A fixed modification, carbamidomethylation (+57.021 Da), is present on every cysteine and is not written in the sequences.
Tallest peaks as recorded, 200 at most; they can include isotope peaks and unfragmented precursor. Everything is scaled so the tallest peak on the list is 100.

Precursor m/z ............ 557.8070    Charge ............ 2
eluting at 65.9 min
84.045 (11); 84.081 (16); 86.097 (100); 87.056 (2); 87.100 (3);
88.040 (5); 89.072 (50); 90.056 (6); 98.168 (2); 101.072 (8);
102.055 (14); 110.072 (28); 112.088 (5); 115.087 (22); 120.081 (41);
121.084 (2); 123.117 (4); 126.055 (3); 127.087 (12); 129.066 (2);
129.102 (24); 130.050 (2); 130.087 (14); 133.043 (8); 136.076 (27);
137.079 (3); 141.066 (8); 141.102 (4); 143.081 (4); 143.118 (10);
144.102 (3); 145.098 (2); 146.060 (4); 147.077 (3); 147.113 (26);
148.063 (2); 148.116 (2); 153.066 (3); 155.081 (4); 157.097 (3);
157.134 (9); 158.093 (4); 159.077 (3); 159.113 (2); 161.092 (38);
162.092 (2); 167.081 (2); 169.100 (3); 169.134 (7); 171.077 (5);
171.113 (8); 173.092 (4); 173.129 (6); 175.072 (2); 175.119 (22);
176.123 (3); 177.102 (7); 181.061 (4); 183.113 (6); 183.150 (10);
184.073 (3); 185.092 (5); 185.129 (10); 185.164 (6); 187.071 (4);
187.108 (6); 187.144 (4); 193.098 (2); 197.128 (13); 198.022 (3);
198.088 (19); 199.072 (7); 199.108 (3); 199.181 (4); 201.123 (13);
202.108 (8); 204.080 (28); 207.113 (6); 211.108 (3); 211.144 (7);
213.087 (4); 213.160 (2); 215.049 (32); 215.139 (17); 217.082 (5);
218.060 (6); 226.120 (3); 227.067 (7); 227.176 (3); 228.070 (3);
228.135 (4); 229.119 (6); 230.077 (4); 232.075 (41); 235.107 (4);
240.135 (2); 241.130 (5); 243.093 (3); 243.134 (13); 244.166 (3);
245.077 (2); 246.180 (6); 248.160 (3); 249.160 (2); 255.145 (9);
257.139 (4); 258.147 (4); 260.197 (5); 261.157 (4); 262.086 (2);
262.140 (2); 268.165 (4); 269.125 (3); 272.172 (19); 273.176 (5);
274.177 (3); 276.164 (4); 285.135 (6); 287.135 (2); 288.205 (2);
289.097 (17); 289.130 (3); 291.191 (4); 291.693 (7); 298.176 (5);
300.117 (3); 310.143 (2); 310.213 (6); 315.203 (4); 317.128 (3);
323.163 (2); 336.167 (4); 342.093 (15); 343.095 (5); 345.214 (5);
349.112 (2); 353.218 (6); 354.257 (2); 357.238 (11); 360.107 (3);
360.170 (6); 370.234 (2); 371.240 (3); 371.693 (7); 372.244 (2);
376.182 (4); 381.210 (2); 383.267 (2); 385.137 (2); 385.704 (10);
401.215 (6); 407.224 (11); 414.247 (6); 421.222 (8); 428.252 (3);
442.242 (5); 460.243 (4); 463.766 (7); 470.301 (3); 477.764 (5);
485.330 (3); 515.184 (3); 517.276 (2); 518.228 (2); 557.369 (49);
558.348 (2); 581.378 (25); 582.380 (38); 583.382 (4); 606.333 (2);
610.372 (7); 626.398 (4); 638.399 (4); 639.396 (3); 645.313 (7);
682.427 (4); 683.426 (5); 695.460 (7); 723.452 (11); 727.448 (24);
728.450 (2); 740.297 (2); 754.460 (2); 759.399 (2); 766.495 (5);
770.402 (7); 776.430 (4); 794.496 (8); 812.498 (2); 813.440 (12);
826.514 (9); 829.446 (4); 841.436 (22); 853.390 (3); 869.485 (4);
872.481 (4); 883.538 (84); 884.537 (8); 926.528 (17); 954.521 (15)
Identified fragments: 86.097 immonium L/I, 87.100 immonium L/I+i, 90.056 y1, 112.088 immonium R-17, 133.043 immonium C(cam), 143.081 y2-18, 161.092 y2, 204.080 a2, 232.075 b2, 240.135 int GVT-18, 258.147 int GVT, 289.097 b3, 310.213 int PVI, 317.128 int CGV, 323.163 b6^2, 414.247 int GVTR, 421.222 b8^2, 470.301 y5, 477.764 b9^2, 626.398 y6, 645.313 b6, 727.448 y7, 728.450 y7+i, 813.440 a8, 826.514 y8, 841.436 b8, 883.538 y9, 884.537 y9+i, 926.528 a9, 954.521 b9
Assignment: ACGVTRPVIAA
Confidence in the match: 99%
Close rivals: none close
PTMs: only the fixed ones
Calculated monoisotopic mass: 1113.5965 Da
Precursor error: +2.7 ppm
Cleavages seen: 8 of 10
Protein match: Small nuclear ribonucleoprotein associated homolog 13 (snu-13, Q21568)
Protein positions: 92-102
Cleavage: one end was not made by the enzyme
Order not shown by the fragments: A1-C2, P7-V8

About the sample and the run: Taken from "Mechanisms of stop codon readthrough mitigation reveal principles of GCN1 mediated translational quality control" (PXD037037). The study covers Caenorhabditis elegans and Homo sapiens. enzyme=trypsin. Acquired on Q Exactive HF with HCD.